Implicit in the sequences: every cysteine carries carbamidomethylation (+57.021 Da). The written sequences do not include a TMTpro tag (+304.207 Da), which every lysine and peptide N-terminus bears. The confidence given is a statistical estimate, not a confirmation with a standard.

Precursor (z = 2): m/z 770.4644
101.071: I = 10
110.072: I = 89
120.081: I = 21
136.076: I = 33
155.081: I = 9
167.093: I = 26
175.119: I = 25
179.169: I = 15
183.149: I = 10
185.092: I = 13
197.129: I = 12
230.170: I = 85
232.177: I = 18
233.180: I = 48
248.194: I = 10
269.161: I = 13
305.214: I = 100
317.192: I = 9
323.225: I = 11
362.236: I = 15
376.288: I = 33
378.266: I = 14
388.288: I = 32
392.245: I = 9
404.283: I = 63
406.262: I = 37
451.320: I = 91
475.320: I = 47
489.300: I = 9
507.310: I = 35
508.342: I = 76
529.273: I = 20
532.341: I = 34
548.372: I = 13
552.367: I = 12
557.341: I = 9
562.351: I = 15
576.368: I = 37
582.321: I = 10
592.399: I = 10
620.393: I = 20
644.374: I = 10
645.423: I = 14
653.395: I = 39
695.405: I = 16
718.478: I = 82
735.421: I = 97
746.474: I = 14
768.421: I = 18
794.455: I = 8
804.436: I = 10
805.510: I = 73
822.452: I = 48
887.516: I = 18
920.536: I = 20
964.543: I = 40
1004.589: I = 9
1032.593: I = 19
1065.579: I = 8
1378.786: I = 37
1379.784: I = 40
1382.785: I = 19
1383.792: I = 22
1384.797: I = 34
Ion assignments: 451.320 -> y1 +K; 508.342 -> y2 +G; 718.478 -> y4 +PL; 805.510 -> y5 +S; 920.536 -> y6 +D; 406.262 -> b1 +T; 507.310 -> b2 +T; 620.393 -> b3 +L; 735.421 -> b4 +D; 822.452 -> b5 +S; 1032.593 -> b7 +PL; 489.300 -> b2-H2O; 804.436 -> b5-H2O; 378.266 -> a1; 592.399 -> a3; 794.455 -> a5; 1004.589 -> a7; 305.214 -> whole tag
Best match: TTLDSPLGK
Match confidence: almost certain
Modifications: only the fixed ones
Molecular formula: C56[13C]14H120N12[15N]4O21
Intensity explained: 40%
Bond coverage: 7 of 8
Organism: Homo sapiens
Measured neutral mass: 1538.914 Da

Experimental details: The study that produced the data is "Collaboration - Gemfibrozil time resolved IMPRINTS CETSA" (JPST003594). Species: Homo sapiens. Sample conditions: strain: PC3; fraction: 12. Cleavage enzyme: trypsin. Fragmentation: HCD; instrument: Q Exactive.